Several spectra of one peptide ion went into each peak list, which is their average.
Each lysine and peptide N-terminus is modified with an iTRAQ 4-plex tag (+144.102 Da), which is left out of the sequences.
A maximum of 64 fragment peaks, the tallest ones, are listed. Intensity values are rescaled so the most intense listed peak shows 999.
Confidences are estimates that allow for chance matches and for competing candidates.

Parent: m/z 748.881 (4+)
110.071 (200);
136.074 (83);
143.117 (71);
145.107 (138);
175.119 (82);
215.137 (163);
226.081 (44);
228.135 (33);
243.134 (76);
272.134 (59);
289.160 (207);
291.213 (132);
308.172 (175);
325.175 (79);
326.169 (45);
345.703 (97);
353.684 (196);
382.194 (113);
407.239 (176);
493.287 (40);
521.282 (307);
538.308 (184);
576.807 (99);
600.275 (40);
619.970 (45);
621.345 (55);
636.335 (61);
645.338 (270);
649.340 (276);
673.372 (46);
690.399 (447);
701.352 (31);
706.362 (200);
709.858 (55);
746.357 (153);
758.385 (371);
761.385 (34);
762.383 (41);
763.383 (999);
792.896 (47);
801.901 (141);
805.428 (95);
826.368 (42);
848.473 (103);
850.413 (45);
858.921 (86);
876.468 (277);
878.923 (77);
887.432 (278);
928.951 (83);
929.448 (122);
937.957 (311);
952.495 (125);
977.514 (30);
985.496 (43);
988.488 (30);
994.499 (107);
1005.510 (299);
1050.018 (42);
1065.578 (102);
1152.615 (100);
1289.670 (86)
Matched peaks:
175.12	y1
289.16	y2
690.40	y4
345.70	y4 2+
805.43	y5
952.50	y6
1065.58	y7
1152.62	y8
576.81	y8 2+
1289.67	y9
645.34	y9 2+
709.86	y10 2+
758.39	y11 2+
801.90	y12 2+
858.92	y13 2+
887.43	y14 2+
937.96	y15 2+
994.50	y16 2+
308.17	b1
407.24	b2
521.28	b3
649.34	b4
706.36	b5
763.38	b6
876.47	b7
1005.51	b8
272.13	y2-NH3
673.37	y4-NH3
636.34	y9-H2O 2+
701.35	y10-NH3 2+
792.90	y12-H2O 2+
850.41	y13-NH3 2+
878.92	y14-NH3 2+
928.95	y15-H2O 2+
929.45	y15-NH3 2+
985.50	y16-H2O 2+
1050.02	y17-H2O 2+
746.36	b6-NH3
988.49	b8-NH3
493.29	a3
621.35	a4
848.47	a7
977.51	a8
215.14	int. LT
228.14	int. GGL
243.13	int. LE
110.07	imm. H
136.07	imm. Y
145.11	whole tag
Candidate peptides: {"YVNQGGLELTGNSPEHSLFDKENR": "99%"}
Elemental formula: C124[13C]6H202N36[15N]2O43 | Matched intensity: 88% | Backbone bonds with an ion: 22 of 23

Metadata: The sample material stems from Plasmodium falciparum. Dissociation method: HCD.